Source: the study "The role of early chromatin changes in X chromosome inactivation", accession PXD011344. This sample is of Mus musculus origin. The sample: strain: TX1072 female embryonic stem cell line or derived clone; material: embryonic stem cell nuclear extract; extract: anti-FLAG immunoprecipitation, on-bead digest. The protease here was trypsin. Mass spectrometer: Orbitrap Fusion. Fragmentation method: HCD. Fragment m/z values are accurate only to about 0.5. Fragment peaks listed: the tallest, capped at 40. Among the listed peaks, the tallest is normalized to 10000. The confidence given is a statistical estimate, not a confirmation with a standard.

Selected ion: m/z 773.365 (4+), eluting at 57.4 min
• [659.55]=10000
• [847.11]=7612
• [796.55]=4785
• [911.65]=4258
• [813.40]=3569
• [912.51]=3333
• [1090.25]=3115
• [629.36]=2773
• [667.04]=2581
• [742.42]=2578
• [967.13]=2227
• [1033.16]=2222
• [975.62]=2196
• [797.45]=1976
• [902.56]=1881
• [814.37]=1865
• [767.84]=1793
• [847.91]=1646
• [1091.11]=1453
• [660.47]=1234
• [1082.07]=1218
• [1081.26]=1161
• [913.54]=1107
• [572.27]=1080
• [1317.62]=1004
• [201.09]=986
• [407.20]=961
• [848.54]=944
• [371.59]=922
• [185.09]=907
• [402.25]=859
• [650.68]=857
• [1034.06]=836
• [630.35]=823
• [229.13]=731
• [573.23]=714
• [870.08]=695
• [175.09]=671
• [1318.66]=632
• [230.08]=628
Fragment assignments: 175.09 is y1, 371.59 is b6++, 402.25 is y3, 407.20 is b7++, 629.36 is b5, 630.35 is b5 M+1, 650.68 is y17+++, 667.04 is y11++, 742.42 is b6, 767.84 is y13++, 796.55 is y14++, 813.40 is b7, 814.37 is b7 M+1, 847.11 is y15++, 902.56 is y16-H2O++, 911.65 is y16++, 975.62 is y17++, 1033.16 is y18++, 1081.26 is y19-H2O++, 1090.25 is y19++
Putative peptide: HQSYILAVNDQETGSDTTCWLPNDARR
Match probability: 0.99
Chemical formula: C130H200N40O46S; Calculated monoisotopic mass: 3089.4261 Da; Explained intensity: 59%; Bonds covered: 13 of 26; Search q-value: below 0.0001; Measured neutral mass: 3089.431 Da